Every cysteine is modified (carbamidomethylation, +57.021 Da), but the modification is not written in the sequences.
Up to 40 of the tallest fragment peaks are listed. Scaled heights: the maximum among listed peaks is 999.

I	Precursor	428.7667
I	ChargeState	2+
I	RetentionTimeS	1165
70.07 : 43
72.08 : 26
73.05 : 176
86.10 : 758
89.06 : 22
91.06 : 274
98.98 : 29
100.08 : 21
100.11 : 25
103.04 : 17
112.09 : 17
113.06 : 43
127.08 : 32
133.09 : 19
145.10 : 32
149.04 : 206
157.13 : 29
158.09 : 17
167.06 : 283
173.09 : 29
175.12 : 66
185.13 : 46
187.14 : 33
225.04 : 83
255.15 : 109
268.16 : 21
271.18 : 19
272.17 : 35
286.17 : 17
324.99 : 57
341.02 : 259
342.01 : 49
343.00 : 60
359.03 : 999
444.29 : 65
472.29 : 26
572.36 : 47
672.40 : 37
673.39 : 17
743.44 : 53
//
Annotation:
mz,ion
175.12,y_1
272.17,y_2
672.40,y_5
185.13,b_2
472.29,b_4
158.09,y_1-NH3
255.15,y_2-NH3
157.13,a_2
70.07,imm. P
86.10,imm. L/I
112.09,imm. R-NH3
Assignment: ALRMLPR (confidence 0.45); alternatively VTIASLPR (confidence 0.25)
The evidence is split between these peptides.

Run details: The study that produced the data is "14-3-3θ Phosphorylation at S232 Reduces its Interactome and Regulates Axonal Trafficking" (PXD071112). The sample derives from Mus musculus. Experimental condition: material: cerebral cortex; genotype: Cre control; sex: male; time: 3 months of age; extract: anti-14-3-3θ immunoprecipitation. Protein digestion was performed with trypsin. MS2 spectra: HCD, acquired on LTQ Orbitrap Velos.